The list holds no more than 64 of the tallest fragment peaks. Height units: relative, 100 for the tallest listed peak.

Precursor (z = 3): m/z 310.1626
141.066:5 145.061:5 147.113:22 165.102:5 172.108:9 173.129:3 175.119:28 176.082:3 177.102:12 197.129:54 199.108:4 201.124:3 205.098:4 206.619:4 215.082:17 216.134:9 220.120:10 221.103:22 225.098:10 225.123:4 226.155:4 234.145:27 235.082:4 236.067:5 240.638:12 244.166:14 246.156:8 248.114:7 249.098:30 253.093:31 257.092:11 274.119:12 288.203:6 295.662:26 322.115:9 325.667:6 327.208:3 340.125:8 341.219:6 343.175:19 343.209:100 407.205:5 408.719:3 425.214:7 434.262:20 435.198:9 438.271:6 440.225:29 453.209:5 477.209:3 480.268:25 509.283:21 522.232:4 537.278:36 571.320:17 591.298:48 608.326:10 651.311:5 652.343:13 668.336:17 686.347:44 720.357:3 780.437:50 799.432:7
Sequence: ELDHSISK [0.99]
Mods: none
Formula: C39H65N11O15
Monoisotopic mass: 927.4662 Da
Error: -0.2 ppm
Bond coverage: 6 of 7
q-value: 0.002
Taxon: Mus musculus
Measured neutral mass: 927.466 Da
Order not fixed by the main ion series: S5-I6
Assigned peaks: {"y1": 147.113, "y2-H2O": 216.134, "b2-H2O": 225.123, "y2": 234.145, "b4^2": 248.114, "y4": 434.262, "b4-H2O": 477.209, "y5": 571.320, "y6-H2O": 668.336, "y6": 686.347, "y7": 799.432}

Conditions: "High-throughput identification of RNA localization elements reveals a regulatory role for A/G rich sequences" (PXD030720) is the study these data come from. Sample: Mus musculus. The sample: material: RNA pull-down eluate from differentiated neuronal cell lysate; extract: desthiobiotinylated RNA affinity purification. Proteins were proteolysed with trypsin. The data come from Q Exactive HF. Fragment m/z values are singly charged equivalents where a charge could be assigned, and as recorded otherwise.